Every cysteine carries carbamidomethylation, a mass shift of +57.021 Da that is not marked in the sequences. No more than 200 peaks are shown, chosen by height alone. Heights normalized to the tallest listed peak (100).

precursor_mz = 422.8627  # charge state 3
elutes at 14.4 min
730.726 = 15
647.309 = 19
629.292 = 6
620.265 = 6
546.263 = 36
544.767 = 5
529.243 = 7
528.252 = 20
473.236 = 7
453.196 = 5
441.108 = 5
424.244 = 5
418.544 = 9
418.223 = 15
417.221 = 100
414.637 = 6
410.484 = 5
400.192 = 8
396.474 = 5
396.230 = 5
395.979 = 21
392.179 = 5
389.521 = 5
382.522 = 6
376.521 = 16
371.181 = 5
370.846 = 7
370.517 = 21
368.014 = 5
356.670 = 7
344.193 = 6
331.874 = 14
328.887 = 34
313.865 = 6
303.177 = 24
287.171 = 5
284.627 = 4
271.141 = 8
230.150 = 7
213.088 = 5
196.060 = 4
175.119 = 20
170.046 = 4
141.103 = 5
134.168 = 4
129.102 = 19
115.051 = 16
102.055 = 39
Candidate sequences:
  TK[GG]EM[Oxidation]TENQR [99%]
Chemical formula: C48H83N17O21S
Intensity explained: 51%
Bond coverage: 7 of 8
From protein: Macrophage scavenger receptor types I and II (Msr1, P30204)
Protein positions: 2-10
Protein's organism: Mus musculus
Order not fixed by the main ion series: T1-K2
Interpreted peaks: [(102.055, "E immonium"), (175.119, "y(1)"), (303.177, "y(2)"), (344.193, "b(2)"), (400.192, "y(3)-NH3"), (417.221, "y(3)"), (418.223, "y(3) iso1"), (453.196, "y(7)-H2O^2+"), (473.236, "b(3)"), (528.252, "y(4)-H2O"), (529.243, "y(4)-NH3"), (546.263, "y(4)"), (620.265, "b(4)"), (647.309, "y(5)")]

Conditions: The biological source of the sample is Mus musculus. The study profiles protein ubiquitination in mouse macrophages polarized by different stimuli. Macrophages treated with PBS (control), LPS (pro-inflammatory) or IL-4 (alternative stimulation) were subjected to ubiquitin-remnant (K-ε-GG) peptide enrichment and label-free LC-MS/MS, one run per condition. Recorded for this sample: material: macrophages; treatment: interleukin-4; extract: K-ε-GG ubiquitin remnant peptide enrichment. The protein sample was treated with trypsin for digestion. For these measurements the instrument was Q Exactive and fragmentation was done by HCD.